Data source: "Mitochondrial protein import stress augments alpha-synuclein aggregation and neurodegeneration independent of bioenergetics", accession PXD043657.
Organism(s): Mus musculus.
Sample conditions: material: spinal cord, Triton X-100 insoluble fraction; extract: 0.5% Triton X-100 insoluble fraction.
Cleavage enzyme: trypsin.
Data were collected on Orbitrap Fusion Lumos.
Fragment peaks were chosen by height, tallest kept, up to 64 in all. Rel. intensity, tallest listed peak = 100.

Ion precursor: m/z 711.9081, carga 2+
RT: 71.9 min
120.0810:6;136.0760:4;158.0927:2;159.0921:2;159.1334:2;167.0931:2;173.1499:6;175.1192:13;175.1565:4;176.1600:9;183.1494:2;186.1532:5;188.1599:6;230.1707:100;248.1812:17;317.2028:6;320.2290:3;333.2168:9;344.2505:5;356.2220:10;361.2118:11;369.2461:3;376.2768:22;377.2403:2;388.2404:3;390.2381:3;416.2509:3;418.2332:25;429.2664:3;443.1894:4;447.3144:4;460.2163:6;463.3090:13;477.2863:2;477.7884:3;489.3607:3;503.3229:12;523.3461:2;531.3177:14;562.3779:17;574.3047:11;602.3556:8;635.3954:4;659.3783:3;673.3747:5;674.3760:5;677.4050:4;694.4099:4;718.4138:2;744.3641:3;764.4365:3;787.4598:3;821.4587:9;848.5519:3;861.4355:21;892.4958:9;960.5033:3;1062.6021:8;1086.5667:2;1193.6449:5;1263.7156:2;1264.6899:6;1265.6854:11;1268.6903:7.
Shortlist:
1. (+229.16)-MGIAGSDVSK(+229.16) [99%]
Mods: a TMT 6/10/11-plex tag on the N-terminus and a TMT 6/10/11-plex tag on K10 | Chemical formula: C55[13C]8H109N13[15N]2O19S | Mass error: +4.4 ppm | Intensity explained: 58% | Backbone bonds with an ion: 9 of 9 | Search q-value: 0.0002 | Species: Mus musculus | Measured neutral mass: 1421.802 Da | Order taken from the database: none
Matched peaks: 376.2768 y1 | 463.3090 y2 | 562.3779 y3 | 677.4050 y4 | 764.4365 y5 | 821.4587 y6 | 892.4958 y7 | 1062.6021 y9 | 361.2118 b1 | 418.2332 b2 | 531.3177 b3 | 602.3556 b4 | 659.3783 b5 | 861.4355 b7 | 960.5033 b8 | 333.2168 a1 | 390.2381 a2 | 503.3229 a3 | 230.1707 cleaved tag